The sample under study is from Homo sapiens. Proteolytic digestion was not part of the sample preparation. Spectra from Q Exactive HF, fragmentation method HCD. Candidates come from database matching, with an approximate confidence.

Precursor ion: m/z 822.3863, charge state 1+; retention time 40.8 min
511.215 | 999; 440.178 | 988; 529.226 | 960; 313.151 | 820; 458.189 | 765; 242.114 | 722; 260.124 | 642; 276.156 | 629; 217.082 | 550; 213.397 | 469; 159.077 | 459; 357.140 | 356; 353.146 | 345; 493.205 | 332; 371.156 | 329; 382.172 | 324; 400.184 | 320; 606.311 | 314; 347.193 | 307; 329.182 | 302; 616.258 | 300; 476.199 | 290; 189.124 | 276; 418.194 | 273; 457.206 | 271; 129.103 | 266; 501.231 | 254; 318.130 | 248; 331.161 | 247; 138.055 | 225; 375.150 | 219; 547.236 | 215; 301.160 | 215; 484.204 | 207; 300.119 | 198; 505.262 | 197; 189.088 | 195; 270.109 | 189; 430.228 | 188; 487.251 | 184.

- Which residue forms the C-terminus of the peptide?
  The residue is leucine or isoleucine (L/I).

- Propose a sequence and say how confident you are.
  SETGTASGL
Match confidence: 0.99

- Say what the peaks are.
  - 159.077: internal TG
- 189.088: a2
- 189.124: y2
- 217.082: b2
- 242.114: internal TGT-H2O
- 260.124: internal TGT
- 276.156: y3
- 318.130: b3
- 329.182: y4-H2O
- 331.161: internal TGTA
- 347.193: y4
- 357.140: b4-H2O
- 375.150: b4
- 430.228: y5-H2O
- 458.189: b5-H2O
- 476.199: b5
- 487.251: y6-H2O
- 505.262: y6
- 529.226: b6-H2O
- 547.236: b6
- 606.311: y7
- 616.258: b7-H2O